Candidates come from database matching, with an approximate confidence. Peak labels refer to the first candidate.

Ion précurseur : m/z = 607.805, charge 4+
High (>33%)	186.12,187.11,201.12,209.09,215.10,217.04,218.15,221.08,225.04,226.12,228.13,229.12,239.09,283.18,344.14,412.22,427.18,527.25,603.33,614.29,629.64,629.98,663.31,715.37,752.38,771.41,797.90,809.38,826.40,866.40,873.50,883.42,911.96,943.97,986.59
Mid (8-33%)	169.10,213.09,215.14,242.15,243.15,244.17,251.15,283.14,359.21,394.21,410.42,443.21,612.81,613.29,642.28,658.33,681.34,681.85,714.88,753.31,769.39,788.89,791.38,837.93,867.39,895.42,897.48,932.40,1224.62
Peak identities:
244.17 → y2 +PK
1224.62 → y10
612.81 → y10^2+
681.34 → y11^2+ +H
837.93 → y14^2+ +VDV
943.97 → y16^2+ +PD
629.64 → y16^3+
215.10 → b2 +VD
443.21 → b4 +ID
187.11 → a2
629.98 → y16^3+ isotope
Leading candidate: VDIDVPDVDVHGPDWHLKM(ox)PK
Posterior probability: 0.90
Not ruled out: none in contention
Explained intensity: 19%
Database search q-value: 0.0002
Observed mass: 2427.191 Da
Residues the ladder does not order: V1-D2, I3-D4, P6-D7, V8-V10, G12-M19, P20-K21

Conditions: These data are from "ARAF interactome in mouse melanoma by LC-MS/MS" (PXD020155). Sample source (organism): Mus musculus. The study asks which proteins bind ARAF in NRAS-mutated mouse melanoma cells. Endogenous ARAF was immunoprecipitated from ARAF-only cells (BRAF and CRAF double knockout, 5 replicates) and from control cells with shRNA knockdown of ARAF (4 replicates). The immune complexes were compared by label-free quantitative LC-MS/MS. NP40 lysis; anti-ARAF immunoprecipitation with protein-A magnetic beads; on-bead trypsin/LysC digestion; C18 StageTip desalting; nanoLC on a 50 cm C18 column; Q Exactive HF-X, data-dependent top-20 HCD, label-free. Sample details: strain: NRAS-mutated mouse melanoma cells; material: cultured melanoma cells; medium: HAM F-12 with 10% fetal bovine serum; extract: anti-ARAF immunoprecipitation, on-bead tryptic digest. The sample was digested using trypsin. Instrument: Q Exactive HF-X; fragmentation: HCD.